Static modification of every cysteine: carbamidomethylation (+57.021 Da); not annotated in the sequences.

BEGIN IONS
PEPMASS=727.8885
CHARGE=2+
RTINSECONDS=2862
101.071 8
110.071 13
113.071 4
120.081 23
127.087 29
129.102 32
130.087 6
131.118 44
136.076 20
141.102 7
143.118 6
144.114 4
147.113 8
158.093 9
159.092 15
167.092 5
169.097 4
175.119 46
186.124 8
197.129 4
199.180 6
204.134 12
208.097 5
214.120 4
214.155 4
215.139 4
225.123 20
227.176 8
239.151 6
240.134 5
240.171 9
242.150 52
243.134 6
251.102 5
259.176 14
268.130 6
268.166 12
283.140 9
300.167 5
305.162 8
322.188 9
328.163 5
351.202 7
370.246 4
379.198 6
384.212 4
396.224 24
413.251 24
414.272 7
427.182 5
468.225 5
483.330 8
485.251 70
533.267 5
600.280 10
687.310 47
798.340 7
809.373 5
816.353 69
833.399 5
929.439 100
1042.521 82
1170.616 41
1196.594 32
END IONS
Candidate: (carb)-LQKLLESDYFR
Confidence: 90%
Other possibilities: LQK(carb)LLESDYFR, probability 10%
Mods: carbamylation on the N-terminus
Formula: C66H103N17O20
Share of listed intensity explained: 65%
Cleavages seen: 9 of 10
Protein's organism: Homo sapiens
Neutral mass: 1453.762 Da
Assignments (first sequence):
mz,ion
929.44,y7
1042.52,y8
485.25,y3
816.35,y6
687.31,y5
175.12,y1
1170.62,y9
129.10,a1
396.22,b3-NH3
413.25,b3
120.08,imm(F)
136.08,imm(Y)
225.12,int. LE-H2O
600.28,y4
158.09,y1-NH3
322.19,y2
101.07,imm(Q)
305.16,y2-NH3
483.33,int. QKLL
227.18,int. LL
798.34,y6-H2O
268.13,b2-NH3
199.18,int. LL-CO
243.13,int. LE
468.23,y3-NH3
215.14,int. LE-CO
370.25,int. QKL

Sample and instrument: Source organism: Homo sapiens. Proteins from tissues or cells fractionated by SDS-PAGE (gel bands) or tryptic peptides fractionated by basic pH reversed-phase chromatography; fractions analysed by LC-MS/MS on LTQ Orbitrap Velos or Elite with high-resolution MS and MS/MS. Experimental condition: clinical group: histologically normal; time: adult; material: CD4+ T cells; extract: SDS-PAGE gel protein fractionation; method: gel fractionation, LTQ Orbitrap Velos; fraction: 30. Peptides were generated by digestion with trypsin. The fragmentation method was HCD.